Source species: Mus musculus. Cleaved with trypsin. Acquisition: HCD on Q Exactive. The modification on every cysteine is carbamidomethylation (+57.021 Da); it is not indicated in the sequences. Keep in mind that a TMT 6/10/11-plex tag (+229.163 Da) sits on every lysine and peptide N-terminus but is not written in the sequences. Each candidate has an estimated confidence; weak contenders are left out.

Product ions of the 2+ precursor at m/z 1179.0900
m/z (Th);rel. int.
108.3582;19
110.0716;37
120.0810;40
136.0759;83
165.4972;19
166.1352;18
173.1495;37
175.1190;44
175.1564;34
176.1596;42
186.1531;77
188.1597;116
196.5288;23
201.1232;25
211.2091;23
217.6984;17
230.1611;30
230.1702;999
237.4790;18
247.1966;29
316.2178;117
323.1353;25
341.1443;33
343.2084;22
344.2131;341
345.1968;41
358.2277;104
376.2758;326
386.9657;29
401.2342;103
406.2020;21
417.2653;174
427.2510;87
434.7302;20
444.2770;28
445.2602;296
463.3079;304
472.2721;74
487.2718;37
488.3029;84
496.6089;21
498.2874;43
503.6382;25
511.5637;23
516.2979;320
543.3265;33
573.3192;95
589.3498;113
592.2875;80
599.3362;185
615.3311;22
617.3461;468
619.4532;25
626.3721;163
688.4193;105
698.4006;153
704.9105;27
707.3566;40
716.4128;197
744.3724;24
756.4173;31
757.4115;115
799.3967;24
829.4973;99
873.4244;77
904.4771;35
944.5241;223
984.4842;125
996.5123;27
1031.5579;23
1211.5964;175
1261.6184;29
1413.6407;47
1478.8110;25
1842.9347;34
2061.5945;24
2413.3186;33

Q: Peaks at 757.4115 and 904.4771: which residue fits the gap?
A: A residue mass of 147.0684, that of phenylalanine (F), matches the observed gap of 147.0656.

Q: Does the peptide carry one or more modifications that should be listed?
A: Modifications to report: none.

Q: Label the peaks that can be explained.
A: {"376.28": "y1 +K", "463.31": "y2 +S", "626.37": "y3 +Y", "757.41": "y4 +M", "904.48": "y5 +F", "1211.60": "y8 +GSY", "344.21": "b1 +N", "445.26": "b2 +T", "516.30": "b3 +A", "617.35": "b4 +T", "716.41": "b5 +V", "829.50": "b6 +L", "944.52": "b7 +D", "1031.56": "b8 +S", "427.25": "b2-H2O", "498.29": "b3-H2O", "599.34": "b4-H2O", "698.40": "b5-H2O", "316.22": "a1", "417.27": "a2", "488.30": "a3", "589.35": "a4", "688.42": "a5", "201.12": "int(TV)", "120.08": "F immonium", "136.08": "Y immonium", "230.17": "cleaved tag"}

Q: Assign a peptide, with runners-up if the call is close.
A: NTATVLDSDGSYFMYSK
Probability: 0.99

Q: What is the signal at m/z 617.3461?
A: m/z: 617.3461 | Ion: b4 | Description: the first 4 residues (NTAT), charge 1+

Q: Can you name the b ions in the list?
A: b1, b2, b3, b4, b5, b6, b7 and b8.

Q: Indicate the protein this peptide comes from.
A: Ig gamma-2A chain C region secreted form (P01864), residues 281 to 297 (shared; other genes: 4).